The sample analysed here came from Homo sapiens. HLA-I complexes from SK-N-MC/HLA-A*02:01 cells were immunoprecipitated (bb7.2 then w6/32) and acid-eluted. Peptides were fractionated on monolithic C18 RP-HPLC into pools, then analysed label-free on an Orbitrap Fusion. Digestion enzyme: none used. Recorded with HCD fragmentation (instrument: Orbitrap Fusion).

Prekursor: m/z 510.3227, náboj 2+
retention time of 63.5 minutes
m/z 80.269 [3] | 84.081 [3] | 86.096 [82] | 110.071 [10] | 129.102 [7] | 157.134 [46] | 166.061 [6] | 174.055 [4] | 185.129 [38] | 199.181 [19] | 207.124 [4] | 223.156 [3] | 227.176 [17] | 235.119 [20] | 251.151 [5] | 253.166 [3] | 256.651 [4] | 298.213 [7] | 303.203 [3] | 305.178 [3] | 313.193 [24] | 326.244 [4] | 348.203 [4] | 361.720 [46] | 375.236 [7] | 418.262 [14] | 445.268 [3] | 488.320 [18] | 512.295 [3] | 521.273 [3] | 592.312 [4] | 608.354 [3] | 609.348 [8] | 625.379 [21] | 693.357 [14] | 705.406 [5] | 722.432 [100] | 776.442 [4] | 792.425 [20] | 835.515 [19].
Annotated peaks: y3+ +RSL at 375.236, y4+ +L at 488.320, y5+ +H at 625.379, y5++ at 313.193, y6+ +P at 722.432, y6++ at 361.720, y7+ +L at 835.515, y7++ at 418.262, b2+ +AI at 185.129, b3+ +L at 298.213, y5-NH3+ at 608.354, y6-NH3+ at 705.406, a2+ at 157.134, internal IL-CO at 199.181, internal PH-CO at 207.124, internal HL-CO at 223.156, internal IL at 227.176, internal PH at 235.119, internal HL at 251.151, internal LPH at 348.203, immonium L/I at 86.096, immonium H at 110.071
Best match: AILPHLRSL
Match confidence: 0.98
Theoretical neutral mass: 1018.6287 Da
Share of listed intensity explained: 84%
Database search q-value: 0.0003
From protein: Splicing factor 3B subunit 1 (SF3B1, O75533)
Position in protein: 678-686
Taxon: Homo sapiens